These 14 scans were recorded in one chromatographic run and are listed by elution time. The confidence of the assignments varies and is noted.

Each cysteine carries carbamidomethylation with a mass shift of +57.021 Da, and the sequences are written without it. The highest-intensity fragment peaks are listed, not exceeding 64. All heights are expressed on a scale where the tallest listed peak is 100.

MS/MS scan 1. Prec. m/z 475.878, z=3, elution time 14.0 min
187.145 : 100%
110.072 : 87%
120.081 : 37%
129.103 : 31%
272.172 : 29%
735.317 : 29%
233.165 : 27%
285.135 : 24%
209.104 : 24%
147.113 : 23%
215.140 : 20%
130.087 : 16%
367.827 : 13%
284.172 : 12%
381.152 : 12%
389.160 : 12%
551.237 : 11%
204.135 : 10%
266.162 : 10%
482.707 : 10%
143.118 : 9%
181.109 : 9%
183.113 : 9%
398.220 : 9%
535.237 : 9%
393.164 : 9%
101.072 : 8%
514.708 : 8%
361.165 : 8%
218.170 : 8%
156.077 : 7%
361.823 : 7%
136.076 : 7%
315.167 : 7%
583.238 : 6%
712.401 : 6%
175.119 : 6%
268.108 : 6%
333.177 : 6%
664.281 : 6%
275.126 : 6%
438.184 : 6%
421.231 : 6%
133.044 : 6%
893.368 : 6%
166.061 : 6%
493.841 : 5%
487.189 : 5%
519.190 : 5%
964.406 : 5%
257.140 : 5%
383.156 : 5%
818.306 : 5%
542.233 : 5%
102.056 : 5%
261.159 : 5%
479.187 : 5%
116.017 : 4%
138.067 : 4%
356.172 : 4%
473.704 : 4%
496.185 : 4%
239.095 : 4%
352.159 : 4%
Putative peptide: IFHAGDCGM[+15.9949]HHK
Assignment confidence: very strong, 99%
Calculated mass: 1424.6078 Da
Share of listed intensity explained: 46%
Observed mass: 1424.612 Da
Matched peaks:
m/z 110.072: immonium H
m/z 120.081: immonium F
m/z 129.103: y1-H2O
m/z 130.087: y1-NH3
m/z 133.044: immonium C(cam)
m/z 147.113: y1
m/z 233.165: a2
m/z 261.159: b2
m/z 266.162: y2-H2O
m/z 284.172: y2
m/z 356.172: int FHA
m/z 361.165: y6-CH4SO(2+)
m/z 381.152: int HAGD
m/z 389.160: y10(3+)
m/z 393.164: y6(2+)
m/z 398.220: b3
m/z 421.231: y3
m/z 438.184: y11(3+)
m/z 479.187: y8(2+)
m/z 482.707: y9-CH4SO(2+)
m/z 514.708: y9(2+)
m/z 551.237: y4-NH3
m/z 583.238: y10(2+)
m/z 893.368: y8-CH4SO
m/z 964.406: y9-CH4SO
Apparently also in the isolation window: TLAESDEGK, charge 2, m/z 475.23; its peaks: y2 204.135, b2 215.140, y3 333.177, y5 535.237, y6 664.281, y7 735.317

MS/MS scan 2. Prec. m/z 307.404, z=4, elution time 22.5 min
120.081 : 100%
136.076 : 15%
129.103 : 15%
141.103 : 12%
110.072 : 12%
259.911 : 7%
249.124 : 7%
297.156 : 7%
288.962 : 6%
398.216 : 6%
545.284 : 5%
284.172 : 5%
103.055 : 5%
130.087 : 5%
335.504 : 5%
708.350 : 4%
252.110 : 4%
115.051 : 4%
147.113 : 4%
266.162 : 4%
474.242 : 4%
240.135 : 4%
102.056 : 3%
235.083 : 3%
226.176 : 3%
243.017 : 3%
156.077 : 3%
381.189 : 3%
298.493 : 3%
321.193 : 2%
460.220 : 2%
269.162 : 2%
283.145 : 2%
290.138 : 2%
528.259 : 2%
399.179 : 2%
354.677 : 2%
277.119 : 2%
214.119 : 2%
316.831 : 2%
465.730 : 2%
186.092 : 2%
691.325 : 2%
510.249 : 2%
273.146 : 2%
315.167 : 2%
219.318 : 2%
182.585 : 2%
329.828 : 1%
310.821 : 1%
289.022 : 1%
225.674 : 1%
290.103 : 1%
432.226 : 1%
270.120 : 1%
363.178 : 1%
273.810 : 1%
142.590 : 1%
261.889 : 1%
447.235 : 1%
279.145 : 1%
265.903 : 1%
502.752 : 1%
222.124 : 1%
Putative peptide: FEK[+114.0429]YFNHK
Assignment confidence: very strong, 99%
Calculated mass: 1225.5880 Da
Share of listed intensity explained: 65%
Observed mass: 1225.587 Da
Matched peaks:
m/z 102.056: immonium E
m/z 110.072: immonium H
m/z 120.081: immonium F
m/z 129.103: y1-H2O
m/z 130.087: y1-NH3
m/z 136.076: immonium Y
m/z 142.590: y2(2+)
m/z 147.113: y1
m/z 249.124: a2
m/z 252.110: int NH
m/z 266.162: y2-H2O
m/z 273.146: y4(2+)
m/z 277.119: b2
m/z 284.172: y2
m/z 354.677: y5(2+)
m/z 381.189: y3-NH3
m/z 398.216: y3
m/z 399.179: int FNH
m/z 528.259: y4-NH3
m/z 545.284: y4
m/z 691.325: y5-NH3
m/z 708.350: y5

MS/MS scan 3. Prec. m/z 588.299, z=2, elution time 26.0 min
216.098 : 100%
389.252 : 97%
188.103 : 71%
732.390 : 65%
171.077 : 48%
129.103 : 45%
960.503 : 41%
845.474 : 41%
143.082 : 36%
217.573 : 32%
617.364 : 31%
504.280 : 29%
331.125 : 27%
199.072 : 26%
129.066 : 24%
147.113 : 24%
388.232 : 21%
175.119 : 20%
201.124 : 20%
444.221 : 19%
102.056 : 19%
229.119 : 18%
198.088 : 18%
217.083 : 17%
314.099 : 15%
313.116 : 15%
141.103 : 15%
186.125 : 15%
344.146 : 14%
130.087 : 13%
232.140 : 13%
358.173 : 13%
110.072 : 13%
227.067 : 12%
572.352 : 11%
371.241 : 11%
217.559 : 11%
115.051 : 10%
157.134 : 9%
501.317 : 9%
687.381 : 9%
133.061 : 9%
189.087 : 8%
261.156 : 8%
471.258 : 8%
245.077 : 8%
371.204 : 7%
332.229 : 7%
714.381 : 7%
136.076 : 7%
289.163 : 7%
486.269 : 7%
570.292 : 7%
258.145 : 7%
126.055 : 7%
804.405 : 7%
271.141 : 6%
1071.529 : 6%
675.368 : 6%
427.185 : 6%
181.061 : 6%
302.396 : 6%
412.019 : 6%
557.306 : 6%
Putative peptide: NTDLDLDK[+114.0429]K
Assignment confidence: very strong, 99%
Calculated mass: 1174.5830 Da
Share of listed intensity explained: 63%
Observed mass: 1174.583 Da
Matched peaks:
m/z 129.103: y1-H2O
m/z 130.087: y1-NH3
m/z 147.113: y1
m/z 188.103: a2
m/z 189.087: int TD-CO
m/z 198.088: b2-H2O
m/z 199.072: b2-NH3
m/z 201.124: int DL-CO
m/z 216.098: b2
m/z 217.083: int TD
m/z 229.119: int DL
m/z 313.116: b3-H2O
m/z 314.099: b3-NH3
m/z 331.125: b3
m/z 344.146: int DLD
m/z 358.173: int DK[+114.0429]
m/z 371.241: y2-H2O
m/z 389.252: y2
m/z 427.185: b4-NH3
m/z 471.258: int LDK[+114.0429]
m/z 486.269: y3-H2O
m/z 504.280: y3
m/z 617.364: y4
m/z 714.381: y5-H2O
m/z 732.390: y5
m/z 845.474: y6
m/z 960.503: y7

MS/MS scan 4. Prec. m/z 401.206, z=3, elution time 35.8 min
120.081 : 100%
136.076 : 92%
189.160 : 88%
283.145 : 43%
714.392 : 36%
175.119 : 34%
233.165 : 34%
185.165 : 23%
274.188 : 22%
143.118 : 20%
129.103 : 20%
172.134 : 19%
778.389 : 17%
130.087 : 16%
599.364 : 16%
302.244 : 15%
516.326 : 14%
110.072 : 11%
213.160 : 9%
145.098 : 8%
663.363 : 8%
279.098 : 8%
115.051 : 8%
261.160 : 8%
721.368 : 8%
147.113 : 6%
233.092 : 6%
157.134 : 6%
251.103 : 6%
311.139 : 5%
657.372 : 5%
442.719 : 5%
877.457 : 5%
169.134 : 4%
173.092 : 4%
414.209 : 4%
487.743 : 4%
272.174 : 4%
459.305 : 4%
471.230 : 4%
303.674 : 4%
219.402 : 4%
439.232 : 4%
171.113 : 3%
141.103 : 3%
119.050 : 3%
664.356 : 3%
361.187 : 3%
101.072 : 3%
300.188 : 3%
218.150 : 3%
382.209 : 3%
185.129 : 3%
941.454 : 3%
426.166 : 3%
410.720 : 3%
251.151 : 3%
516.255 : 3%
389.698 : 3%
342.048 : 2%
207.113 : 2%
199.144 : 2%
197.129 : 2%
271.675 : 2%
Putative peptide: IFYDM[+15.9949]K[+114.0429]VR
Assignment confidence: very strong, 99%
Calculated mass: 1200.5961 Da
Share of listed intensity explained: 56%
Observed mass: 1200.596 Da
Matched peaks:
m/z 120.081: immonium F
m/z 136.076: immonium Y
m/z 175.119: y1
m/z 233.165: a2
m/z 251.103: int YD-CO
m/z 261.160: b2
m/z 274.188: y2
m/z 279.098: int YD
m/z 283.145: int FY-CO
m/z 311.139: int FY
m/z 389.698: y5(2+)
m/z 426.166: int FYD
m/z 439.232: y6-CH4SO(2+)
m/z 471.230: y6(2+)
m/z 516.326: y3
m/z 599.364: y4-CH4SO
m/z 663.363: y4
m/z 714.392: y5-CH4SO
m/z 778.389: y5
m/z 877.457: y6-CH4SO
m/z 941.454: y6

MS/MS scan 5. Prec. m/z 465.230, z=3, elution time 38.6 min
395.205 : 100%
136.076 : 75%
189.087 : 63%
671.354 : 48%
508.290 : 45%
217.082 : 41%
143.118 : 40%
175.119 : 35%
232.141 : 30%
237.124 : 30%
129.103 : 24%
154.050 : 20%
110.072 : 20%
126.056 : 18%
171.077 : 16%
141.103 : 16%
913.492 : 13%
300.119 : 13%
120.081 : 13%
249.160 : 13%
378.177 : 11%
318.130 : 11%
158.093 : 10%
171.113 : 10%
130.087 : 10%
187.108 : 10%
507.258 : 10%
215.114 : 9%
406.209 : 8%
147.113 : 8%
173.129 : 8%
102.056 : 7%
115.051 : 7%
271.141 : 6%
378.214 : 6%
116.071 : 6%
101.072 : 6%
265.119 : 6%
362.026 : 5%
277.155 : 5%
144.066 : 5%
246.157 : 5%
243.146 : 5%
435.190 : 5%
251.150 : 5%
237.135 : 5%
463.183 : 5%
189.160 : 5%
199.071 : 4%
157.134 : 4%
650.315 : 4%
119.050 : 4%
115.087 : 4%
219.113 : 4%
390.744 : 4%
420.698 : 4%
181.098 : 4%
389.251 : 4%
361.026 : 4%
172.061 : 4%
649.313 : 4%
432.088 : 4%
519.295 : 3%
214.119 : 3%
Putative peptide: SETYK[+114.0429]YLYGR
Assignment confidence: very strong, 99%
Calculated mass: 1392.6674 Da
Share of listed intensity explained: 65%
Observed mass: 1392.668 Da
Matched peaks:
m/z 102.056: immonium E
m/z 136.076: immonium Y
m/z 158.093: y1-NH3
m/z 175.119: y1
m/z 189.087: a2
m/z 199.071: b2-H2O
m/z 215.114: y2-NH3
m/z 217.082: b2
m/z 232.141: y2
m/z 237.124: int TY-CO
m/z 249.160: int YL-CO
m/z 265.119: int TY
m/z 277.155: int YL
m/z 300.119: b3-H2O
m/z 318.130: b3
m/z 378.177: y3-NH3
m/z 378.214: int YK[+114.0429]-CO
m/z 395.205: y3
m/z 406.209: int YK[+114.0429]
m/z 435.190: b6-NH3(2+)
m/z 463.183: b4-H2O
m/z 507.258: int TYK[+114.0429]
m/z 508.290: y4
m/z 519.295: int K[+114.0429]YL
m/z 671.354: y5
m/z 913.492: y6

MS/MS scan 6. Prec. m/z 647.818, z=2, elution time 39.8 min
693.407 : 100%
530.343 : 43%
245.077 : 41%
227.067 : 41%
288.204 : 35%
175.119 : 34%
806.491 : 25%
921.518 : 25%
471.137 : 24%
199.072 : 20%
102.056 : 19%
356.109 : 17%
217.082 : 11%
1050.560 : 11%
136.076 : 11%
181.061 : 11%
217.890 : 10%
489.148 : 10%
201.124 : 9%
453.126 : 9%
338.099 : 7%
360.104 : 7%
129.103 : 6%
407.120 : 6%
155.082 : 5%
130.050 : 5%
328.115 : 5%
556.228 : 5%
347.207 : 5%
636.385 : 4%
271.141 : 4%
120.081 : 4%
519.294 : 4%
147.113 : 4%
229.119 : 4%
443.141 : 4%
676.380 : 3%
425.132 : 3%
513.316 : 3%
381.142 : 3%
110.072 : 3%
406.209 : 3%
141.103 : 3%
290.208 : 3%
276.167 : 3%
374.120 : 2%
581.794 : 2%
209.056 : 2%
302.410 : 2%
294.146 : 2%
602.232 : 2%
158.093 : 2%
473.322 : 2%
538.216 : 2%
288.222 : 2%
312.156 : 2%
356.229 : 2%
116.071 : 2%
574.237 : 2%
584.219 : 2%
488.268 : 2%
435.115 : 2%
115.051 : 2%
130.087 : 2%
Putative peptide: EDEDIYK[+114.0429]LR
Assignment confidence: very strong, 99%
Calculated mass: 1293.6201 Da
Share of listed intensity explained: 77%
Observed mass: 1293.621 Da
Matched peaks:
m/z 102.056: a1
m/z 136.076: immonium Y
m/z 158.093: y1-NH3
m/z 175.119: y1
m/z 201.124: int DI-CO
m/z 217.082: a2
m/z 227.067: b2-H2O
m/z 229.119: int DI
m/z 245.077: b2
m/z 288.204: y2
m/z 347.207: y4(2+)
m/z 356.109: b3-H2O
m/z 356.229: int K[+114.0429]L
m/z 360.104: int DED
m/z 374.120: b3
m/z 406.209: int YK[+114.0429]
m/z 471.137: b4-H2O
m/z 489.148: b4
m/z 513.316: y3-NH3
m/z 519.294: int IYK[+114.0429]
m/z 530.343: y3
m/z 574.237: a5
m/z 584.219: b5-H2O
m/z 602.232: b5
m/z 676.380: y4-NH3
m/z 693.407: y4
m/z 806.491: y5
m/z 921.518: y6
m/z 1050.560: y7

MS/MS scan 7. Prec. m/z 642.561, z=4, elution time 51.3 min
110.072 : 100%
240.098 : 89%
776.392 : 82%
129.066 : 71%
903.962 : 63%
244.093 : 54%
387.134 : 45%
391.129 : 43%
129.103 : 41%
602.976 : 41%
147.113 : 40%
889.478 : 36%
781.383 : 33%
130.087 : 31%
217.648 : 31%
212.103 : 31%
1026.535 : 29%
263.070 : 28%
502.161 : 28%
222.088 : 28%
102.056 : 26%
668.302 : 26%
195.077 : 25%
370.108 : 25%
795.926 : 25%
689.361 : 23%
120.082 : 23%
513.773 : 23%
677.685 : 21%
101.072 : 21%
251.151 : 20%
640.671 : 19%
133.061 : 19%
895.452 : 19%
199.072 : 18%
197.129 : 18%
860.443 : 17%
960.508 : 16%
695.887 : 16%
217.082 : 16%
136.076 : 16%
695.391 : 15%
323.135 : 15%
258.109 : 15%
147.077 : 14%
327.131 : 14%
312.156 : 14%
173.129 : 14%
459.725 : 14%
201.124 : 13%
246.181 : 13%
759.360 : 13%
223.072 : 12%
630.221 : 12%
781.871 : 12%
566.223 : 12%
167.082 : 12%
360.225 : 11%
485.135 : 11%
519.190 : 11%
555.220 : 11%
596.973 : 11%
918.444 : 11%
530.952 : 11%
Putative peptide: EQM[+15.9949]DQISESNHLIHLSNTNNVK
Assignment confidence: very strong, 99%
Calculated mass: 2566.2082 Da
Share of listed intensity explained: 68%
Observed mass: 2566.215 Da
Matched peaks:
m/z 101.072: immonium Q
m/z 102.056: a1
m/z 110.072: immonium H
m/z 129.103: y1-H2O
m/z 130.087: y1-NH3
m/z 147.113: y1
m/z 173.129: int IS-CO
m/z 199.072: int SE-H2O
m/z 201.124: int IS
m/z 217.082: int SE
m/z 240.098: b2-H2O
m/z 244.093: int DQ
m/z 246.181: y2
m/z 251.151: int HL
m/z 258.109: b2
m/z 263.070: int M[+15.9949]D
m/z 360.225: y3
m/z 387.134: b3-H2O
m/z 391.129: int QM[+15.9949]D
m/z 502.161: b4-H2O
m/z 513.773: y9(2+)
m/z 519.190: int QM[+15.9949]DQ
m/z 530.952: y14(3+)
m/z 602.976: y16(3+)
m/z 630.221: b5-H2O
m/z 640.671: y17(3+)
m/z 689.361: y6
m/z 695.391: y12(2+)
m/z 695.887: y12(2+)+i
m/z 759.360: y7-NH3
m/z 776.392: y7
m/z 795.926: y14(2+)
m/z 860.443: y15(2+)
m/z 889.478: y8
m/z 895.452: y16-NH3(2+)
m/z 903.962: y16(2+)
m/z 960.508: y17(2+)
m/z 1026.535: y9

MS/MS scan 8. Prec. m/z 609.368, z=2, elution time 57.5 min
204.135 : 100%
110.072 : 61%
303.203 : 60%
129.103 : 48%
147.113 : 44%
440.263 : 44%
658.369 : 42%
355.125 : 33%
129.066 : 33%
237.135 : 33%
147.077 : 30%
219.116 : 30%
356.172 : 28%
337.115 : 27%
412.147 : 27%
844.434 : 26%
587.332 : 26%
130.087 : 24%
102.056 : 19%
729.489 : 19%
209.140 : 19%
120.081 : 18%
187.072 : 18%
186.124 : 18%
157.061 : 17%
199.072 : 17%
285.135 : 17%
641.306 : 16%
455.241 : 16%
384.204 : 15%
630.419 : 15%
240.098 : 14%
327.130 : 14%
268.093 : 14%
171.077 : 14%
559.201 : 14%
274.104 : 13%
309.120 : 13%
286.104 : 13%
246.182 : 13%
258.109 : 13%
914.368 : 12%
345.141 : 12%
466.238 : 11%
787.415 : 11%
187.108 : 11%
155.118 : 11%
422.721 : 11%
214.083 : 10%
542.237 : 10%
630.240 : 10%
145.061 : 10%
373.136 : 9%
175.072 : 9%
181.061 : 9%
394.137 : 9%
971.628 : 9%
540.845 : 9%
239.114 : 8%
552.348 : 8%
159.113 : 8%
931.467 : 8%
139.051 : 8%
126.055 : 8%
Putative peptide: M[+15.9949]VK[+114.0429]VASLLVK
Assignment confidence: strong, 90%
Calculated mass: 1216.7213 Da
Share of listed intensity explained: 16%
Observed mass: 1216.721 Da
Matched peaks:
m/z 129.103: y1-H2O
m/z 130.087: y1-NH3
m/z 147.113: y1
m/z 219.116: a2
m/z 246.182: y2
m/z 630.419: y6
m/z 729.489: y7
m/z 971.628: y8

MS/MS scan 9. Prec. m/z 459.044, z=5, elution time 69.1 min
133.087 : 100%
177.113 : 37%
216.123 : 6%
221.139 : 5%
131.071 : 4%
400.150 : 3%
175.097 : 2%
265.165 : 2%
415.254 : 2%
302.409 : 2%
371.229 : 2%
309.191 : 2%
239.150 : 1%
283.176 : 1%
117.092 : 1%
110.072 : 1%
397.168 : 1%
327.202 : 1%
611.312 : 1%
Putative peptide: VLGVSDVITWNDIHHK[+114.0429]TSR
Assignment confidence: weak, 60%
Could also be: something unlisted (weak, 40%)
Observed mass: 2290.184 Da
Matched peaks:
m/z 110.072: immonium H
m/z 611.312: y9(2+)

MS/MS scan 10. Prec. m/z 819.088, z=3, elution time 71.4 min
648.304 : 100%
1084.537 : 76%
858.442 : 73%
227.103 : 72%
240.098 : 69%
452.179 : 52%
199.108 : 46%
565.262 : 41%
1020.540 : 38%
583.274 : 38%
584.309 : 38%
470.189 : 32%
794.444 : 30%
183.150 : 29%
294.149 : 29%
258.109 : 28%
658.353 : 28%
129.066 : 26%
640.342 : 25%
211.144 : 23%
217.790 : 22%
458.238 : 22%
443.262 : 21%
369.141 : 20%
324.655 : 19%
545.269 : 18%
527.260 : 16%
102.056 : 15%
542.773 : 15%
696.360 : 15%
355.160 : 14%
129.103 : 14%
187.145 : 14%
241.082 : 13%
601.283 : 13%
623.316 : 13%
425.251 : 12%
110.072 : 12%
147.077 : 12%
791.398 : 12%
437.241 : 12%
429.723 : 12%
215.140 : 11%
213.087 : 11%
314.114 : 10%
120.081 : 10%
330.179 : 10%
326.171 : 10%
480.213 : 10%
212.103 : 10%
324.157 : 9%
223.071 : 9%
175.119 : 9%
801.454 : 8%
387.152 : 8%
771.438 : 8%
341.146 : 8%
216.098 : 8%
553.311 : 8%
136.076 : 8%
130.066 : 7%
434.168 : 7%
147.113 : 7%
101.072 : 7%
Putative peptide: EQETLISQK[+114.0429]SIPEPLPAADM[+15.9949]K
Assignment confidence: strong, 90%
Calculated mass: 2454.2312 Da
Share of listed intensity explained: 73%
Observed mass: 2454.242 Da
Matched peaks:
m/z 101.072: immonium Q
m/z 102.056: a1
m/z 129.103: y1-H2O
m/z 147.113: y1
m/z 183.150: int IP-CO
m/z 187.145: int TL-CO
m/z 199.108: int PE-CO
m/z 211.144: int IP
m/z 215.140: int TL
m/z 216.098: int SQ
m/z 227.103: int PE
m/z 240.098: b2-H2O
m/z 241.082: b2-NH3
m/z 258.109: b2
m/z 294.149: y2
m/z 324.157: int PEP
m/z 324.655: y6(2+)
m/z 330.179: int K[+114.0429]S
m/z 355.160: int PAAD
m/z 369.141: b3-H2O
m/z 387.152: b3
m/z 425.251: int K[+114.0429]SI-H2O
m/z 429.723: y8(2+)
m/z 437.241: int IPEP
m/z 443.262: int K[+114.0429]SI
m/z 458.238: int SQK[+114.0429]
m/z 470.189: b4-H2O
m/z 480.213: y4
m/z 542.773: y10(2+)
m/z 545.269: int SQK[+114.0429]S
m/z 583.274: b5-H2O
m/z 584.309: y6-CH4SO
m/z 601.283: b5
m/z 648.304: y6
m/z 696.360: b6-H2O
m/z 794.444: y8-CH4SO
m/z 858.442: y8
m/z 1020.540: y10-CH4SO
m/z 1084.537: y10

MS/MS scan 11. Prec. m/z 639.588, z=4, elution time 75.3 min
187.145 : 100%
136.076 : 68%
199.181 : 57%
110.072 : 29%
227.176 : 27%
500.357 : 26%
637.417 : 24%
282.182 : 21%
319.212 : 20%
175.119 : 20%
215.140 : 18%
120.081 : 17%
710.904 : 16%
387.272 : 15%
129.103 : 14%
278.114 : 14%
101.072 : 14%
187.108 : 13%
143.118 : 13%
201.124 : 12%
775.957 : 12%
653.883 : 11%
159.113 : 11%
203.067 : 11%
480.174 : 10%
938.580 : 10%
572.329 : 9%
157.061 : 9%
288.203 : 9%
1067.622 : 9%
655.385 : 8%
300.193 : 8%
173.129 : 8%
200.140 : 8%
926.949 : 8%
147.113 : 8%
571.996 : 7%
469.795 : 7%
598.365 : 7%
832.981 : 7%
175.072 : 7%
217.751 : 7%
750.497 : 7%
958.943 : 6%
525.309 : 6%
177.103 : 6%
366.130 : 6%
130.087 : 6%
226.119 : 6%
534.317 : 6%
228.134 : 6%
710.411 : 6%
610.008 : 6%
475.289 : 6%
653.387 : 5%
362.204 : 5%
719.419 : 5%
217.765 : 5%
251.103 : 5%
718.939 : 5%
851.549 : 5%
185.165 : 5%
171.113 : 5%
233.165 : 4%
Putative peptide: LLLSVLPQHVAM[+15.9949]EM[+15.9949]K[+114.0429]EDINTK
Assignment confidence: strong, 90%
Calculated mass: 2554.3135 Da
Share of listed intensity explained: 21%
Observed mass: 2554.323 Da
Matched peaks:
m/z 101.072: immonium Q
m/z 110.072: immonium H
m/z 129.103: y1-H2O
m/z 130.087: y1-NH3
m/z 147.113: y1
m/z 199.181: a2
m/z 227.176: b2
m/z 362.204: y3
m/z 475.289: y4
m/z 926.949: y15-CH4SO(2+)
m/z 958.943: y15(2+)

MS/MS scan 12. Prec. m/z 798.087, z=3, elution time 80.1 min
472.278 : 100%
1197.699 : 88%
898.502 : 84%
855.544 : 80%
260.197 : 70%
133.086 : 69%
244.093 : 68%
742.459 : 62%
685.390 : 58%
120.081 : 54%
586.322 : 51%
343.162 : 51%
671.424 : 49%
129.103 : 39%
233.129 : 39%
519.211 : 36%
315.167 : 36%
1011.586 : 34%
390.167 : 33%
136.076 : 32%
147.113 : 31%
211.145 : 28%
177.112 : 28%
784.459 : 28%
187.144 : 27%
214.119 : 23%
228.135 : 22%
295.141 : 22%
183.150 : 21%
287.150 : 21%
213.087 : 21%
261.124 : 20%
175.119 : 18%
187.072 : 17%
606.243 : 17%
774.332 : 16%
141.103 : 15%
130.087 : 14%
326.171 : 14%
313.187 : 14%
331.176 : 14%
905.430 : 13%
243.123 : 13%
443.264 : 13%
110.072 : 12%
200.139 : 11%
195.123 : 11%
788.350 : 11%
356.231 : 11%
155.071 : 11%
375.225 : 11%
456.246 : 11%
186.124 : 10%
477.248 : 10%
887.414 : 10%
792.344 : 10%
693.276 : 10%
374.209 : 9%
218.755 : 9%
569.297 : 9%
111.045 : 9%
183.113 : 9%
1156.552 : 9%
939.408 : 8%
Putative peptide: IPYEESSVFSK[+114.0429]INVVNPDLK
Assignment confidence: very strong, 99%
Calculated mass: 2391.2322 Da
Share of listed intensity explained: 47%
Observed mass: 2391.239 Da
Matched peaks:
m/z 120.081: immonium F
m/z 129.103: y1-H2O
m/z 130.087: y1-NH3
m/z 136.076: immonium Y
m/z 147.113: y1
m/z 183.150: a2
m/z 211.145: b2
m/z 260.197: y2
m/z 313.187: int NVV
m/z 326.171: int PDL
m/z 374.209: b3
m/z 375.225: y3
m/z 390.167: int PYE
m/z 443.264: int SK[+114.0429]I
m/z 472.278: y4
m/z 477.248: int FSK[+114.0429]
m/z 519.211: int PYEE
m/z 569.297: y5-NH3
m/z 586.322: y5
m/z 606.243: int PYEES
m/z 685.390: y6
m/z 693.276: int PYEESS
m/z 784.459: y7
m/z 788.350: b7-H2O
m/z 887.414: b8-H2O
m/z 898.502: y8
m/z 905.430: b8
m/z 1011.586: y9

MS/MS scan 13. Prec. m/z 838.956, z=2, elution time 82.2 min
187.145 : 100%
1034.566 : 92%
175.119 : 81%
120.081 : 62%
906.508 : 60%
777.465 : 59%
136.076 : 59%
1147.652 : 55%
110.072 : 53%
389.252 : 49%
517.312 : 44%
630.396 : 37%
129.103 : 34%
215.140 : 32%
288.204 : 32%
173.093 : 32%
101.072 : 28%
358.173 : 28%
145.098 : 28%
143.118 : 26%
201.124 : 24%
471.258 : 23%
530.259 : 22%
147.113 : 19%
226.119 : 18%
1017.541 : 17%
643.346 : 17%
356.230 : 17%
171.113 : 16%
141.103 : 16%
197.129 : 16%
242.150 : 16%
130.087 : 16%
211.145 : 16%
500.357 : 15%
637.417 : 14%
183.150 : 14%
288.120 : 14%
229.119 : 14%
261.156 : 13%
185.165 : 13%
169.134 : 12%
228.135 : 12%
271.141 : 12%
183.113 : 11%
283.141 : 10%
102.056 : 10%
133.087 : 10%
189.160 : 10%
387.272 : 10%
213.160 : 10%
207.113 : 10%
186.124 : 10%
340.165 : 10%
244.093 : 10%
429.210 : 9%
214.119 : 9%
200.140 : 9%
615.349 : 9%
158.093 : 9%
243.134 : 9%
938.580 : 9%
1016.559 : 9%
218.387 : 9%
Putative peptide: TADK[+114.0429]LQEFLQTLR
Assignment confidence: very strong, 99%
Calculated mass: 1675.8893 Da
Share of listed intensity explained: 64%
Observed mass: 1675.897 Da
Matched peaks:
m/z 101.072: immonium Q
m/z 102.056: immonium E
m/z 120.081: immonium F
m/z 145.098: a2
m/z 158.093: y1-NH3
m/z 173.093: b2
m/z 175.119: y1
m/z 187.145: int TL-CO
m/z 197.129: int TL-H2O
m/z 215.140: int TL
m/z 242.150: int LQ
m/z 288.120: b3
m/z 288.204: y2
m/z 356.230: int K[+114.0429]L
m/z 358.173: int DK[+114.0429]
m/z 389.252: y3
m/z 429.210: int ADK[+114.0429]
m/z 471.258: int DK[+114.0429]L
m/z 517.312: y4
m/z 530.259: b4
m/z 615.349: a5
m/z 630.396: y5
m/z 643.346: b5
m/z 777.465: y6
m/z 906.508: y7
m/z 1016.559: y8-H2O
m/z 1017.541: y8-NH3
m/z 1034.566: y8
m/z 1147.652: y9

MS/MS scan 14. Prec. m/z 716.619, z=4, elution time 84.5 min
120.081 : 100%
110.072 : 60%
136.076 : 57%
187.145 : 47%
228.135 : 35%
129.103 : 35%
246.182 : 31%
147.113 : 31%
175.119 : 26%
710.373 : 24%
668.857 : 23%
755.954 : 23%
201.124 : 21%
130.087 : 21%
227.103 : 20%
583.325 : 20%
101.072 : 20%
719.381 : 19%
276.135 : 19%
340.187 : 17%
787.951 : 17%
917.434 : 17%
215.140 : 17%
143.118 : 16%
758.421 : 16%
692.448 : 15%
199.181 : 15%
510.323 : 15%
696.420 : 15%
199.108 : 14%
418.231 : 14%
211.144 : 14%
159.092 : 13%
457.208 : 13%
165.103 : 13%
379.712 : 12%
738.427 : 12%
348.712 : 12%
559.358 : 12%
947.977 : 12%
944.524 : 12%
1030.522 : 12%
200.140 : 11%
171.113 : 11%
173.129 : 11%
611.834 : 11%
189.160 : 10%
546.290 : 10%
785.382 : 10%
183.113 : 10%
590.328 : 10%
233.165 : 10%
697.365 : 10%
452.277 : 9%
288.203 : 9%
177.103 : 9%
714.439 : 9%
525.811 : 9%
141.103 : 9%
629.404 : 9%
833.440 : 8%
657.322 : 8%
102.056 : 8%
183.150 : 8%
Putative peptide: GGIFQPELLSSYK[+114.0429]EGLLDQQQGDVK
Assignment confidence: strong, 90%
Calculated mass: 2862.4400 Da
Share of listed intensity explained: 37%
Observed mass: 2862.447 Da
Matched peaks:
m/z 101.072: immonium Q
m/z 102.056: immonium E
m/z 120.081: immonium F
m/z 129.103: y1-H2O
m/z 130.087: y1-NH3
m/z 136.076: immonium Y
m/z 147.113: y1
m/z 200.140: a3
m/z 228.135: b3
m/z 246.182: y2
m/z 340.187: int PEL
m/z 418.231: y4
m/z 546.290: y5
m/z 657.322: y6-NH3
m/z 785.382: y7-NH3
m/z 917.434: y8
m/z 1030.522: y9

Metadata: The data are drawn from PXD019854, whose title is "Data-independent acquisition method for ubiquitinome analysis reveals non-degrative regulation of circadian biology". Organism(s): Homo sapiens. Lysis in SDC buffer, reduction/alkylation, trypsin/LysC digestion; basic reversed-phase fractionation into 96 fractions concatenated into pools; K-ε-GG antibody diGly enrichment; nanoLC (50 cm C18) on Q Exactive HF-X, DDA Top12 HCD for library. Recorded for this sample: strain: U2OS; material: cells; treatment: MG132 (proteasome inhibitor); dose: 10 µM; time: 4 h; medium: DMEM with 10% fetal bovine serum; extract: diGly (K-ε-GG) antibody enrichment; fraction: pool P2. The protease here was trypsin. The technique used to fragment the peptides was HCD.